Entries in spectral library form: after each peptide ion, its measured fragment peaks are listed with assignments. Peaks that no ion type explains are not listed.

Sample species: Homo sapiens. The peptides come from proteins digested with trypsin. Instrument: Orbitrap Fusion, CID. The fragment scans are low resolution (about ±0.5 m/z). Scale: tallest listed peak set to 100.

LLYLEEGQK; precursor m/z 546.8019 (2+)
199.16 11 a2+
227.22 14 b2+
390.25 12 b3+
391.33 3 b3+ iso1
433.73 11 y7++
461.20 20 y4+
462.19 4 y4+ iso1
475.33 5 a4+
503.29 11 b4+
504.49 3 b4+ iso1
590.23 24 y5+
591.35 7 y5+ iso1
632.38 13 b5+
633.47 4 b5+ iso1
703.31 21 y6+
704.44 8 y6+ iso1
866.40 100 y7+
867.40 50 y7+ iso1
Confidence: 0.98